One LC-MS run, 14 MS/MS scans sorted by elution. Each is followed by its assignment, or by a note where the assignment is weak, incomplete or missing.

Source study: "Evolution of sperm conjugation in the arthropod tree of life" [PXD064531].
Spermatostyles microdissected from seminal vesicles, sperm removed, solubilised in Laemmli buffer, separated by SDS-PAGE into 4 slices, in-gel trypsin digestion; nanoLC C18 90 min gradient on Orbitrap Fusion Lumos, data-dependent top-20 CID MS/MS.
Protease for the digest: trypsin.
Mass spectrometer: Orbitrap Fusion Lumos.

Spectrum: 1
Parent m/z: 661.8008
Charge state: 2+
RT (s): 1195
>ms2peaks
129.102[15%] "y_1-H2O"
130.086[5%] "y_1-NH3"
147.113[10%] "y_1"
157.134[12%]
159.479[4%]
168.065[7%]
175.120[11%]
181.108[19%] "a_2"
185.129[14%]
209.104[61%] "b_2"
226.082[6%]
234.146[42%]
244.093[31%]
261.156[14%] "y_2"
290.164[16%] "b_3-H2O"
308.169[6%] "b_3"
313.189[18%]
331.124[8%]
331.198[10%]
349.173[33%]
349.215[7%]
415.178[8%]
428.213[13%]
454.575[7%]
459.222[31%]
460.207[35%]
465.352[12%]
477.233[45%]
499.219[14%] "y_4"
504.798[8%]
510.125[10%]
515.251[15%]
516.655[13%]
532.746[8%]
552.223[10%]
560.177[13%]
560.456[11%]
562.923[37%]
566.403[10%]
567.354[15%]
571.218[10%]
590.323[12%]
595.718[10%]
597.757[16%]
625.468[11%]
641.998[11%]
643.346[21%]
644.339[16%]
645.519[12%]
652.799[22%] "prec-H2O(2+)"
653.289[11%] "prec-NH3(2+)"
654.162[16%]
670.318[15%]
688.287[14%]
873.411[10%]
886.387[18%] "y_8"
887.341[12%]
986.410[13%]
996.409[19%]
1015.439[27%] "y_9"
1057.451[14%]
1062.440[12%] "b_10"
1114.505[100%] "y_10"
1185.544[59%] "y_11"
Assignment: HAVESTAQSENK + a sodium ion in place of a proton (+21.982 Da) (site open) (0.90)

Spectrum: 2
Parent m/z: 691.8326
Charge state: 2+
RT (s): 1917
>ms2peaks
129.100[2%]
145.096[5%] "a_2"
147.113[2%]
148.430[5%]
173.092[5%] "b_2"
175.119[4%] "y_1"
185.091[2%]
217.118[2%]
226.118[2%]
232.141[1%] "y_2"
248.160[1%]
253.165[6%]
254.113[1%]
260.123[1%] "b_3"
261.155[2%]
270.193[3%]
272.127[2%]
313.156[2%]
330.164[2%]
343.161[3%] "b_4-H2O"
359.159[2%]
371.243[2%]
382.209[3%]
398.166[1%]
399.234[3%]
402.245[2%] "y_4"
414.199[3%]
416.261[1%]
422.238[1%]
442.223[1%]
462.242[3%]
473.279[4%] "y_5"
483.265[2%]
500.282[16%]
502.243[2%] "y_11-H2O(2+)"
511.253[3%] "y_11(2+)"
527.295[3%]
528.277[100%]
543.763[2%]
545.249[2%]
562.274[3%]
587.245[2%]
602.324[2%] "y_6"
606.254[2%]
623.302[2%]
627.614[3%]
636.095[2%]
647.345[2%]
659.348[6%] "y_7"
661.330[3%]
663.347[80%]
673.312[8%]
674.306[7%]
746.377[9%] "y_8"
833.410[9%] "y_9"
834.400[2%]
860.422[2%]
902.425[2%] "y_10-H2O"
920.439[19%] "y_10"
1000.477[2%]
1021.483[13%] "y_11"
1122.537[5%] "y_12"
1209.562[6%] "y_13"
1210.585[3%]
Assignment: TASTTSSSGEAGLGR with an M+1 precursor (0.99)

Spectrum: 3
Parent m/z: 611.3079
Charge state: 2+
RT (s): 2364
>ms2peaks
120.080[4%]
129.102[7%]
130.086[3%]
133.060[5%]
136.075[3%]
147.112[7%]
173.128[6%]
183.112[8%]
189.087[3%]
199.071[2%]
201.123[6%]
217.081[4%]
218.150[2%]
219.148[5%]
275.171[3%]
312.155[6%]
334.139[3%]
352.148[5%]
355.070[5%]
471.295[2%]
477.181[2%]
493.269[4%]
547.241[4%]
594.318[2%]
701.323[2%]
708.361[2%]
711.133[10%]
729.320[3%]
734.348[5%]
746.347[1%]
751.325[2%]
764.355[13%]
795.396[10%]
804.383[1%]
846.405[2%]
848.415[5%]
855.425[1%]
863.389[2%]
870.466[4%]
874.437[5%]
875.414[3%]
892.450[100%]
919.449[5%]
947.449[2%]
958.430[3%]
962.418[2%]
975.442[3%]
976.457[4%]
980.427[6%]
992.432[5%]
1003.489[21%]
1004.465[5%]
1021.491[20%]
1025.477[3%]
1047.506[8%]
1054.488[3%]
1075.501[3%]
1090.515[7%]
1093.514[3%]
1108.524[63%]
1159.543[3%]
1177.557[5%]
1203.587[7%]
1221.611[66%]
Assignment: none found

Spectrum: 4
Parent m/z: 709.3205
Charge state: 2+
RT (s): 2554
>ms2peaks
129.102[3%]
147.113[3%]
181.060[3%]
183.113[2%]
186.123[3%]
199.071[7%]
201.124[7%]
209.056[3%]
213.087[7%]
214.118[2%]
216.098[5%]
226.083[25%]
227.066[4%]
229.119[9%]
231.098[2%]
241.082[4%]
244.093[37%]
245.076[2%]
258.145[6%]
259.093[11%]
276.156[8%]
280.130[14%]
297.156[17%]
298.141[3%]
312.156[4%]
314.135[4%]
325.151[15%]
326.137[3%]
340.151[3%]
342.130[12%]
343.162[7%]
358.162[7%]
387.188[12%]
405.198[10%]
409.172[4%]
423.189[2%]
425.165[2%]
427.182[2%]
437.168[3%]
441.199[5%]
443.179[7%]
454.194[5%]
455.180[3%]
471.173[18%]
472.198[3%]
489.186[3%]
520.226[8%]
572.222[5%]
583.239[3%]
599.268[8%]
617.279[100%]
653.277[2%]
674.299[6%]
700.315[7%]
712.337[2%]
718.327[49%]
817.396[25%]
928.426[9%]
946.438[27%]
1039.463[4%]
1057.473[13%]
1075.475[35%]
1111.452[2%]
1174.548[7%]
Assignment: unidentified

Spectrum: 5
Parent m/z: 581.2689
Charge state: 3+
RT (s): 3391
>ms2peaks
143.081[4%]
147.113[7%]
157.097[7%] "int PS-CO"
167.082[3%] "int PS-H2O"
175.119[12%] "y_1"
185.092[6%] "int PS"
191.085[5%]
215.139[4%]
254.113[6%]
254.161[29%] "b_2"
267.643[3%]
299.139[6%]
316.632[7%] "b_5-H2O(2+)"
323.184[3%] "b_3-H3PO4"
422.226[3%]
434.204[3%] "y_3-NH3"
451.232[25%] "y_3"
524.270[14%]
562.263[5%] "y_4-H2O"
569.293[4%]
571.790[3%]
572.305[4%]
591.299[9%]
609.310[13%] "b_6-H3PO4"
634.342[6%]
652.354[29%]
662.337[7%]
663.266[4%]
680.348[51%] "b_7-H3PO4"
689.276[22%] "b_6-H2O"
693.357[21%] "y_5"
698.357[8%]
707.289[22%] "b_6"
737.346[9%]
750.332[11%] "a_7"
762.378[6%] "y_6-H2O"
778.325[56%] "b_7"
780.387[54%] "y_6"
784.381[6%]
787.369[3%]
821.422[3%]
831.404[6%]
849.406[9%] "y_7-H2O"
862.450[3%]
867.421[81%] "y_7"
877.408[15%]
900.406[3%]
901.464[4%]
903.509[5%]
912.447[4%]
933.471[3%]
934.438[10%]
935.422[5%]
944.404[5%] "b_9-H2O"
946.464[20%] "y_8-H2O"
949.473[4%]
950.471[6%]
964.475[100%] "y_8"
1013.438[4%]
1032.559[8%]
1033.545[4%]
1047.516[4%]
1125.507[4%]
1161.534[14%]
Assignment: RPS[+79.9663]QTGAPSSIEFER (0.90) / RPSQT[+79.9663]GAPSSIEFER (0.05)
These differ only in where the modification sits.

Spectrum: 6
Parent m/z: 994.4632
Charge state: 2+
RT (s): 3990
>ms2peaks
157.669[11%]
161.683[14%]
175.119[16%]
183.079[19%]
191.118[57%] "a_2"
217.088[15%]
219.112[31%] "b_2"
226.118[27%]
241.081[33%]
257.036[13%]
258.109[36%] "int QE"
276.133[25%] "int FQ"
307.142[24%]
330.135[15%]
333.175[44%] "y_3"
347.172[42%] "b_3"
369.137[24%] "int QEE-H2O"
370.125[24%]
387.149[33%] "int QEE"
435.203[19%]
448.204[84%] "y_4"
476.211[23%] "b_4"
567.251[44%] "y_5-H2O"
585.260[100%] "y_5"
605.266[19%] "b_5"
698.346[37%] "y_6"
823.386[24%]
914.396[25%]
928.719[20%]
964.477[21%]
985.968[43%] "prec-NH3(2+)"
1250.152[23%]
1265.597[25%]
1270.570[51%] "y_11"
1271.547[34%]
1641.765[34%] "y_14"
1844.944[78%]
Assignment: AFQEEIGC[+57.0215]NQLLHN[+0.9840]GEK (0.99)

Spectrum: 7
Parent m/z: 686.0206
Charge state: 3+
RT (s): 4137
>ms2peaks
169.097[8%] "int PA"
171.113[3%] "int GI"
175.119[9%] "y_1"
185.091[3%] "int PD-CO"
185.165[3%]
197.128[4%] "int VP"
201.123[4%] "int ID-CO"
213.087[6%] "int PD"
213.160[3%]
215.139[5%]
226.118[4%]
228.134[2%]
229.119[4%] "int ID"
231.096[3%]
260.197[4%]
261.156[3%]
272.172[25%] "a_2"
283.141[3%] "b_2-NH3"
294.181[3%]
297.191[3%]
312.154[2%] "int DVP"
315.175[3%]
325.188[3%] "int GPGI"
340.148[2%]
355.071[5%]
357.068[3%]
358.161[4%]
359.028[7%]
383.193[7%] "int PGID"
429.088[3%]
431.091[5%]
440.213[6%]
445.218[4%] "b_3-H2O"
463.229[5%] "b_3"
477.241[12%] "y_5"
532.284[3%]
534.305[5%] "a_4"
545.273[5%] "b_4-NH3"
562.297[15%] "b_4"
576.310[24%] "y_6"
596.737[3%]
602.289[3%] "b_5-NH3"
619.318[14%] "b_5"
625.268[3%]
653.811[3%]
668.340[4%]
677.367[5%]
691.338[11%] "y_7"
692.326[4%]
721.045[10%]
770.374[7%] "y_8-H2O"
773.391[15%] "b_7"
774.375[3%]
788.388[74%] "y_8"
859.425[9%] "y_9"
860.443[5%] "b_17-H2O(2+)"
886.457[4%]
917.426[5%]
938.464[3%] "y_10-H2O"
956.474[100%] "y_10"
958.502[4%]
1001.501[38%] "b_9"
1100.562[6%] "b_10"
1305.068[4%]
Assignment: [+57.0215]-KNYVGPGIDVPAPDVGTSGR (0.60) / K[+57.0215]NYVGPGIDVPAPDVGTSGR (0.10)
These differ only in where the modification sits.

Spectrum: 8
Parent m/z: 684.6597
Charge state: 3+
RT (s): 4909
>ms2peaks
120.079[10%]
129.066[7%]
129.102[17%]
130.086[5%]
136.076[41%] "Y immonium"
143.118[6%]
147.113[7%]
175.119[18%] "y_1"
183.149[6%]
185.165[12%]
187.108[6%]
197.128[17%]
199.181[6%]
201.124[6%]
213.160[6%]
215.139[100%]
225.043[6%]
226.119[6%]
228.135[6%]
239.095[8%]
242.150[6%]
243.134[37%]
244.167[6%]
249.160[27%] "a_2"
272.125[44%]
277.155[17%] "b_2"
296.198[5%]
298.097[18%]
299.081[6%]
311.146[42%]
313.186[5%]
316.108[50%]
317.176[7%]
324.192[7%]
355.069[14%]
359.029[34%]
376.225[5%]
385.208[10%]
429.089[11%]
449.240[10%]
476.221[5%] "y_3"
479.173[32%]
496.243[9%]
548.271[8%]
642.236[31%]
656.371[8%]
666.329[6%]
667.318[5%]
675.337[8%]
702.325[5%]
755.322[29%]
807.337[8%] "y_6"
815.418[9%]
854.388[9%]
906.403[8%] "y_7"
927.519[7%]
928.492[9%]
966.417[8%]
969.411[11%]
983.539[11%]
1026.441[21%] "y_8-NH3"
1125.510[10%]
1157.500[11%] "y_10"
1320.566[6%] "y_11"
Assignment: YLIAGVNYGGHVTDDWDR with an M+1 precursor (0.80)

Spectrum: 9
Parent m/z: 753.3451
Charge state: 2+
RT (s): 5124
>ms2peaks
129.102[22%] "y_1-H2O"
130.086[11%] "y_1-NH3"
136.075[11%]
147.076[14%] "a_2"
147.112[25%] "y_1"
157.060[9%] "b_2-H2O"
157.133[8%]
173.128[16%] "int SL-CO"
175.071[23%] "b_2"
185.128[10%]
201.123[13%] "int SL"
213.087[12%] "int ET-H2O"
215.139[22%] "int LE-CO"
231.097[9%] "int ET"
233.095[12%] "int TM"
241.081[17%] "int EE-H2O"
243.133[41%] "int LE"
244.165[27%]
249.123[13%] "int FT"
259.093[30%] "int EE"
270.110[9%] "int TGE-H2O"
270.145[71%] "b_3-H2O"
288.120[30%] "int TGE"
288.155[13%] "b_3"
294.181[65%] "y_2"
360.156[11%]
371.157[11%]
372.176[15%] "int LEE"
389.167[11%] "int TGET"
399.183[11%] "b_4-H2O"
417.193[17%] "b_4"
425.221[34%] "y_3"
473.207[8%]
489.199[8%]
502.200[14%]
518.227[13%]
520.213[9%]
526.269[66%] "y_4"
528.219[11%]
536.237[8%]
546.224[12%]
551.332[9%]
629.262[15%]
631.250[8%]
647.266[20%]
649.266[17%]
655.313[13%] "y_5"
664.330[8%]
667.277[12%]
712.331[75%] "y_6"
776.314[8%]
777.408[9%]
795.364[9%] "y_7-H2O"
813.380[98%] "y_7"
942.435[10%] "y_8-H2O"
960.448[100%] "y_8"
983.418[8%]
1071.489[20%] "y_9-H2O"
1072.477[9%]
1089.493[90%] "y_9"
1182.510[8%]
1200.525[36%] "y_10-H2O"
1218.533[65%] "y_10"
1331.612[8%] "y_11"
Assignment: SSLEEFTGETMFK (0.99)

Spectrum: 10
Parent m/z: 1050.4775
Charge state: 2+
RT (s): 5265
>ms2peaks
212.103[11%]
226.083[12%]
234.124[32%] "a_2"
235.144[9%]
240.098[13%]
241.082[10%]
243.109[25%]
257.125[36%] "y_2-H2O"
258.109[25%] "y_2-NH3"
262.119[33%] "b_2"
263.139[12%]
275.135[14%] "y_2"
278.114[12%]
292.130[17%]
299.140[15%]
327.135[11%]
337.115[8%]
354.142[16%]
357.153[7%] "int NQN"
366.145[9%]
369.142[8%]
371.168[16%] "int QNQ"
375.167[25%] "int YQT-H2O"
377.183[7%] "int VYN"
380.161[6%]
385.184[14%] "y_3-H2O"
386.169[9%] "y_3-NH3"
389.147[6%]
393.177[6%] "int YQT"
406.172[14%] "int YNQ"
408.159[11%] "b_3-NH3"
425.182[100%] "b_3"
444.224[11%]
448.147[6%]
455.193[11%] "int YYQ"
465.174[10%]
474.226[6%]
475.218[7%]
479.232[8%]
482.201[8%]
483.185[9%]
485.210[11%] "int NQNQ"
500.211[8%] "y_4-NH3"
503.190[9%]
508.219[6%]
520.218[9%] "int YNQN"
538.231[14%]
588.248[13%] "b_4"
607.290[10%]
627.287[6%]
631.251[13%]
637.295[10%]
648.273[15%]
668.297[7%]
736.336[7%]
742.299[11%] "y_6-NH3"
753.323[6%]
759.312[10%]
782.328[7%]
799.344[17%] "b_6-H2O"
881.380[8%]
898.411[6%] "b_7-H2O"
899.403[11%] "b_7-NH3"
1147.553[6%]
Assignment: NFYYQTVYVYNQNQQQ (0.90)

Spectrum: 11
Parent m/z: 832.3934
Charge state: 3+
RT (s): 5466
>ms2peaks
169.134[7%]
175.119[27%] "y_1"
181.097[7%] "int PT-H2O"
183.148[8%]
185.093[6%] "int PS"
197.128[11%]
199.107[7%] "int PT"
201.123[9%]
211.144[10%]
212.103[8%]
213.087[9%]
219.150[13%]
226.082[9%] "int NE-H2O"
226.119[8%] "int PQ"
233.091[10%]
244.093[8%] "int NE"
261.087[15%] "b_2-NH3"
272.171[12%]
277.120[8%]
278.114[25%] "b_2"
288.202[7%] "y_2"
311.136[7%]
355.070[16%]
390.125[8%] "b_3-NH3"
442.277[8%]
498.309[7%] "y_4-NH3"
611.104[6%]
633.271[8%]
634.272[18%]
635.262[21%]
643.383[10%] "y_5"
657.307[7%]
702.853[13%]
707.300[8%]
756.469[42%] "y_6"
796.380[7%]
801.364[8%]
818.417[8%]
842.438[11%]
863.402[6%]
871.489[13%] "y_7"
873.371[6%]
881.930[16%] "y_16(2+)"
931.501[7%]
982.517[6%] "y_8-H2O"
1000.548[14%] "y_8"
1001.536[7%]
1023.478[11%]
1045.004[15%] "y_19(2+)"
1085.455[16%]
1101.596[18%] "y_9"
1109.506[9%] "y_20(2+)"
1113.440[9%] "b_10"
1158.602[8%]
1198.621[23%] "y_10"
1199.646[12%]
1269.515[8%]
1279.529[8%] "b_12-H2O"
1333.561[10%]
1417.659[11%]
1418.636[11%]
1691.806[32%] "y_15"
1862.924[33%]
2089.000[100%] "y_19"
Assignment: YNEPQTAGTEPSPTEDIQNLLR with a sodium ion in place of a proton (+21.982 Da) (unlocalised) (0.90)

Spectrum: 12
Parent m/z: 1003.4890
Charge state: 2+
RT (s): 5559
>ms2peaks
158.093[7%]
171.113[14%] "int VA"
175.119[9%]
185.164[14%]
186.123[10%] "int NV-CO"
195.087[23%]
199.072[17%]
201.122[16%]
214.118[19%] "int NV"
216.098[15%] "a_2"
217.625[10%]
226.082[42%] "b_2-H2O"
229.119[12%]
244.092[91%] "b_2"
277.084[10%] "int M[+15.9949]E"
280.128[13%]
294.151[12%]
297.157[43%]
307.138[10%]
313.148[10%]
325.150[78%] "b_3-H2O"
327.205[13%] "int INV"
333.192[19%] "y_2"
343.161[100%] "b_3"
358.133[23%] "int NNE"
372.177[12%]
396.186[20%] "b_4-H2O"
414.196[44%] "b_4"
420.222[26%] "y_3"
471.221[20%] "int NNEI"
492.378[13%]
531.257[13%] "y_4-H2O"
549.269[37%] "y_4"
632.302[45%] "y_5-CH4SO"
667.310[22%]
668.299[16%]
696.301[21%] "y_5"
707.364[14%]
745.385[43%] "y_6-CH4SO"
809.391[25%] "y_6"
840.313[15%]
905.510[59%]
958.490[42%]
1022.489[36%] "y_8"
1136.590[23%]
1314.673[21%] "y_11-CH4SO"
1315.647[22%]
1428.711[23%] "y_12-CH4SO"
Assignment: ENVAVNNEINVLM[+15.9949]ESWK with an M+1 precursor (0.98)

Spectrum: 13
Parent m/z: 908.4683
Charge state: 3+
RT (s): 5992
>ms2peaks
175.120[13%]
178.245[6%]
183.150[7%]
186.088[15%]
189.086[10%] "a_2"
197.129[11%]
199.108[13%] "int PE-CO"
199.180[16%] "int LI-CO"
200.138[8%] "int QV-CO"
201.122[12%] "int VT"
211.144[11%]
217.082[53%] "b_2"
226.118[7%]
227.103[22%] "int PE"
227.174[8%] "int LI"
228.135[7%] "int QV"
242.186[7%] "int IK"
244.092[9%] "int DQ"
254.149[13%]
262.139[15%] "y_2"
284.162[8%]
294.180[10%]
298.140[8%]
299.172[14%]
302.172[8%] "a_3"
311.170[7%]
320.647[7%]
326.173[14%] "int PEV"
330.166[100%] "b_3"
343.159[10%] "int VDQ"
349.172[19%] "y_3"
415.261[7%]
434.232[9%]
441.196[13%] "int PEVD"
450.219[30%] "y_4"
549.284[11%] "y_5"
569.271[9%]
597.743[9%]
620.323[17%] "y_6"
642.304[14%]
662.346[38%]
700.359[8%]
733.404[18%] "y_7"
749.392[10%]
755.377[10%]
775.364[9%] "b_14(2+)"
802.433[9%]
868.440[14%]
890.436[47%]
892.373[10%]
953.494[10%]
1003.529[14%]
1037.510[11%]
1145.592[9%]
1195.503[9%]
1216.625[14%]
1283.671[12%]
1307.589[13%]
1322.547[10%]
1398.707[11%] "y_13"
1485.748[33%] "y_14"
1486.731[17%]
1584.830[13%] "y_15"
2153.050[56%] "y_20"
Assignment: TDLIKPEVDQVSDSTNLIIAVTSDK and a sodium ion in place of a proton (+21.982 Da), position not fixed by the fragments (0.90)

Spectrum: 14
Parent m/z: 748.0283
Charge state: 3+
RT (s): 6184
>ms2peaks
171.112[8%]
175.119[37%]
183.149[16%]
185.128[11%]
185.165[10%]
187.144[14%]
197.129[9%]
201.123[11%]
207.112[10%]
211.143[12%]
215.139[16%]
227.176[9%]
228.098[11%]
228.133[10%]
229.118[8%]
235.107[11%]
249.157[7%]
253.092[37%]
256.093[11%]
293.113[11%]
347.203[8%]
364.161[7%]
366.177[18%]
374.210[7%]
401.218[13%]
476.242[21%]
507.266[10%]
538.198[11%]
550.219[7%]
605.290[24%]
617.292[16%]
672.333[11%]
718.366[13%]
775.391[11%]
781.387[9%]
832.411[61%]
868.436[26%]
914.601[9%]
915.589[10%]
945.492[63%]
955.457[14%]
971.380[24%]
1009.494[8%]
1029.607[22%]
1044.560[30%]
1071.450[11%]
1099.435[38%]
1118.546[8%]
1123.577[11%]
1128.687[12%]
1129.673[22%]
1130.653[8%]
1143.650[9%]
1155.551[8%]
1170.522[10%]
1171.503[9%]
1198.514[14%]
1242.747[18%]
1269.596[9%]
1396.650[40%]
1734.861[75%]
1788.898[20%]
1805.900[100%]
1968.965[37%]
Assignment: not identified